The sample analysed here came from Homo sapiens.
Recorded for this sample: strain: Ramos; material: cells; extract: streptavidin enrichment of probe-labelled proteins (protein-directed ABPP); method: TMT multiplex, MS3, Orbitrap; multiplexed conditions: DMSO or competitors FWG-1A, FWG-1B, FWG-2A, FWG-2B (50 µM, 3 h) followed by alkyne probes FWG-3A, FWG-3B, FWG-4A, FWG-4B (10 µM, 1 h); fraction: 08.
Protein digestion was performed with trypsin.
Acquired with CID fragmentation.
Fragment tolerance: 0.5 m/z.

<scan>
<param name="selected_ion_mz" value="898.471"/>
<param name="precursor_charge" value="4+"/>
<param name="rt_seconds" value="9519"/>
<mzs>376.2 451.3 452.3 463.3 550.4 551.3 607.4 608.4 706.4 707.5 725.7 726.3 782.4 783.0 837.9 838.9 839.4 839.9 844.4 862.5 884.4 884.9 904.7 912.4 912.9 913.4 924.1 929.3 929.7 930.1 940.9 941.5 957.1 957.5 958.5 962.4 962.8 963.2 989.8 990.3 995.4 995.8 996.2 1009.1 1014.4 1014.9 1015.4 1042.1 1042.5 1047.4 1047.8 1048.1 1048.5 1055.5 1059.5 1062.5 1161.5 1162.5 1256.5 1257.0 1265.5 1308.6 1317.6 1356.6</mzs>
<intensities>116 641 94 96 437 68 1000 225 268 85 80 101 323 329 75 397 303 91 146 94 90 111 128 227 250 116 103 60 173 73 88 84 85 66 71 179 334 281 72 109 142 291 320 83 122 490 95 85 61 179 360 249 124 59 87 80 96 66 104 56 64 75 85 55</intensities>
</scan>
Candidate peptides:
1. [TMTpro]-ASPGNLSQFEDILFGNNDM[Oxidation]SASIGVVGVK[TMTpro]: highly likely, 90%
Formula: C145[13C]14H254N36[15N]4O51S
Intensity explained: 45%
Bond coverage: 16 of 28
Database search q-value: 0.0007
Taxon: Homo sapiens
Precursor neutral mass: 3589.855 Da
Residues the ladder does not order: P3-L6, S7-Q8, F9-I12, D18-A21, G24-V25
Peak annotations:
376.2	b1
451.3	y1
452.3	y1 iso1
463.3	b2
550.4	y2
551.3	y2 iso1
607.4	y3
608.4	y3 iso1
706.4	y4
707.5	y4 iso1
782.4	b12²⁺
844.4	b6
862.5	y6
884.9	y15²⁺
912.9	b14²⁺
940.9	b15²⁺
958.5	y16²⁺
1014.9	y17²⁺
1042.5	b8-NH3
1055.5	b17²⁺
1059.5	b8
1265.5	b21²⁺
1308.6	b22²⁺
1317.6	b10-H2O